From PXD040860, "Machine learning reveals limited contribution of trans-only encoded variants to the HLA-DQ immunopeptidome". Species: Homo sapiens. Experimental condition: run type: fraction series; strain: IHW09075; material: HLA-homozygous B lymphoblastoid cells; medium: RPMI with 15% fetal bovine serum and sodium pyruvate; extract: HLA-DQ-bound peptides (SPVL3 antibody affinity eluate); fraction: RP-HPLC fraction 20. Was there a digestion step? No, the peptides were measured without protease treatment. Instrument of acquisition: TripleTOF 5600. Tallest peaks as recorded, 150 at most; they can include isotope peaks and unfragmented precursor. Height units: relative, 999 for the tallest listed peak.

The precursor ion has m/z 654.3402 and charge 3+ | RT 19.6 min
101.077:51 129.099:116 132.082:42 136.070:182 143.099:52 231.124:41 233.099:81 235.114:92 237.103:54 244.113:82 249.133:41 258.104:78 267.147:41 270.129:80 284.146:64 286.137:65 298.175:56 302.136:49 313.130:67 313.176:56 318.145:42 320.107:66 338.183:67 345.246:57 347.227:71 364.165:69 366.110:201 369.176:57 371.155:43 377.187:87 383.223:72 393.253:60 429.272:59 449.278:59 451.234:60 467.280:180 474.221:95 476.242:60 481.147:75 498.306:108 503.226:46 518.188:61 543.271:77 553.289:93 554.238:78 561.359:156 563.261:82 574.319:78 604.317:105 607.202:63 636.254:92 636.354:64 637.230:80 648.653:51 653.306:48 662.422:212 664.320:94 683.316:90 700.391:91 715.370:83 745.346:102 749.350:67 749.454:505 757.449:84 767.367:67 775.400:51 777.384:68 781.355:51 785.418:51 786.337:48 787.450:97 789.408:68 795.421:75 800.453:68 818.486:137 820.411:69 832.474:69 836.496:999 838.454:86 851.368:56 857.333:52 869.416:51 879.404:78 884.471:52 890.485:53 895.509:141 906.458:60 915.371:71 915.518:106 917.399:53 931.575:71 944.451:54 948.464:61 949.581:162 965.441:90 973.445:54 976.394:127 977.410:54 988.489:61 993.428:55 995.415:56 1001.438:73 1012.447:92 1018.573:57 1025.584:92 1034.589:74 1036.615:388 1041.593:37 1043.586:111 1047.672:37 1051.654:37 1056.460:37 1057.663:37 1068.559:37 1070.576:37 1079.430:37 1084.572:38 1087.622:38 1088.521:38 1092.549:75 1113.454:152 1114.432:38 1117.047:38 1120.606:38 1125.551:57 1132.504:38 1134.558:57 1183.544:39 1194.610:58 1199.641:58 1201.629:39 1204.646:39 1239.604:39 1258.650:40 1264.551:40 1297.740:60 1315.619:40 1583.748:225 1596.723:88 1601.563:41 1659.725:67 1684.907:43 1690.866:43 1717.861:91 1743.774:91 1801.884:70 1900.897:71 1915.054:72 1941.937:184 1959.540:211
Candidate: QDSKDSTYSLSSTLTLSK
Confidence: 0.99
Next best: -
Mods: none; Elemental formula: C82H137N21O34; Precursor error: +17.9 ppm; Matched intensity: 28%; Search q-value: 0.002
Ions assigned:
313.130 → b3-H2O
347.227 → y3
429.272 → internal TLTL
451.234 → internal YSLS
554.238 → b10-H2O^2+
561.359 → y5
563.261 → b10^2+
648.653 → precursor-NH3^3+
662.422 → y6
749.454 → y7
818.486 → y8-H2O
836.496 → y8
931.575 → y9-H2O
949.581 → y9
995.415 → b9-NH3
1012.447 → b9
1018.573 → y10-H2O
1036.615 → y10
1125.551 → b10
1199.641 → y11
1596.723 → b15-H2O
1717.861 → y16